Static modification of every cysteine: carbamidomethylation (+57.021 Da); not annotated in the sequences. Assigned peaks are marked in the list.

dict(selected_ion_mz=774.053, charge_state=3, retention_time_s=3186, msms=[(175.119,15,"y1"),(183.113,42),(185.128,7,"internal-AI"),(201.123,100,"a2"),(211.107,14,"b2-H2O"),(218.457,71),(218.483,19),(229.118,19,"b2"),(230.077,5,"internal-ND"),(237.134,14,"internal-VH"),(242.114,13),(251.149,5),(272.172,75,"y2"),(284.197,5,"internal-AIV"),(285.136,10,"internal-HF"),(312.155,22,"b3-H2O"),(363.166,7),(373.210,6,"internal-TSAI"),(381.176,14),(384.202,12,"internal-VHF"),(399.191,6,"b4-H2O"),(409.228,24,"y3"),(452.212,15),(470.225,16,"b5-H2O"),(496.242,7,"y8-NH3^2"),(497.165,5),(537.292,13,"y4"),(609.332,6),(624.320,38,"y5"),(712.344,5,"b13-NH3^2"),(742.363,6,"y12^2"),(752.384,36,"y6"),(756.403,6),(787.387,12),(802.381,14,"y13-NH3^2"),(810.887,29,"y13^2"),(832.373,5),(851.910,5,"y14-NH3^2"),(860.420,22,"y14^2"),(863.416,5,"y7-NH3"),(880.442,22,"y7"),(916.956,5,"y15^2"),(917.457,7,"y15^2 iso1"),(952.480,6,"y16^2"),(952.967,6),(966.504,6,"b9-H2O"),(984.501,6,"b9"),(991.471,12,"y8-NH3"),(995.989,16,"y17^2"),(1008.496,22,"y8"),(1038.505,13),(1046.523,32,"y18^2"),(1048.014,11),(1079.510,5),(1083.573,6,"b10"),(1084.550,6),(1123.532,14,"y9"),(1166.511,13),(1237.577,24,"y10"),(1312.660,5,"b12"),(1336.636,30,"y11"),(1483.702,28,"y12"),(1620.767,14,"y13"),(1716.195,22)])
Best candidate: EVTSAIVHFVNDQQQSQHPR
ID confidence: almost certain
Runners-up: nothing close
Mods: none
Calculated mass: 2319.1356 Da
Intensity explained: 73%
Observed mass: 2319.137 Da
Stretches of unproven order: E1-V2

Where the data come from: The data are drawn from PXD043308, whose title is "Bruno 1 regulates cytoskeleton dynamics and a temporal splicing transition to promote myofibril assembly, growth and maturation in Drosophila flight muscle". The sample originates from Drosophila melanogaster. Sample details: material: flight muscle. For digestion, trypsin was used. Instrument = Q Exactive HF; fragmentation = HCD.